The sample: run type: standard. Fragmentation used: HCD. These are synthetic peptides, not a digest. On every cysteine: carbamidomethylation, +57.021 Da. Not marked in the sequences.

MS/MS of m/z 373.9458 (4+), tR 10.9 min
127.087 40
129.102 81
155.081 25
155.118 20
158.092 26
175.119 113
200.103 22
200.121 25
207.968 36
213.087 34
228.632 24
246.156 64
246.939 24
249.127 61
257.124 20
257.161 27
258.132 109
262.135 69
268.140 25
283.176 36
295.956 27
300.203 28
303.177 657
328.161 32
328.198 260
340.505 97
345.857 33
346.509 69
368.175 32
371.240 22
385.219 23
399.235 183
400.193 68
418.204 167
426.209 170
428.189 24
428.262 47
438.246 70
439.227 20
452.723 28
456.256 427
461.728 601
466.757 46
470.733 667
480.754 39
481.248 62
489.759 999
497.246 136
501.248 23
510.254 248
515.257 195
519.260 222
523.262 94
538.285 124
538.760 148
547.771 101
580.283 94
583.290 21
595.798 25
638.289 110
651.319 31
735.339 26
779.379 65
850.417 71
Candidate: KAGAAGPPRGDPDGAR (99%)
PTMs: none | Elemental formula: C61H101N23O21 | Mass error: -0.1 ppm | Share of listed intensity explained: 88% | Cleavages seen: 10 of 15 | Measured neutral mass: 1491.754 Da | Order not shown by the fragments: K1-G3, P8-D11
Peaks accounted for:
127.087 40 int GP-CO
129.102 81 ?
155.081 25 int GP
155.118 20 ?
158.092 26 y1-NH3+
175.119 113 y1+
200.103 22 int AGA
200.121 25 b5++
207.968 36 ?
213.087 34 int DP
228.632 24 b6++
246.156 64 y2+
246.939 24 ?
249.127 61 y5-H2O++
257.124 20 int GAAG
257.161 27 b3+
258.132 109 y5++
262.135 69 ?
268.140 25 ?
283.176 36 ?
295.956 27 ?
300.203 28 a4+
303.177 657 y3+
328.161 32 ?
328.198 260 b4+
340.505 97 ?
345.857 33 ?
346.509 69 y10+++
368.175 32 ?
371.240 22 a5+
385.219 23 ?
399.235 183 b5+
400.193 68 y4-H2O+
418.204 167 y4+
426.209 170 int PRGD
428.189 24 ?
428.262 47 a6+
438.246 70 b6-H2O+
439.227 20 b6-NH3+
452.723 28 ?
456.256 427 b6+
461.728 601 y9-H2O++
466.757 46 ?
470.733 667 y9++
480.754 39 b11-H2O++
481.248 62 b11-NH3++
489.759 999 b11++
497.246 136 y5-H2O+
501.248 23 ?
510.254 248 y10-H2O++
515.257 195 y5+
519.260 222 y10++
523.262 94 int PPRGD
538.285 124 b12++
538.760 148 y11-H2O++
547.771 101 y11++
580.283 94 ?
583.290 21 y12++
595.798 25 b13++
638.289 110 int PRGDPD
651.319 31 b15-NH3++
735.339 26 ?
779.379 65 ?
850.417 71 ?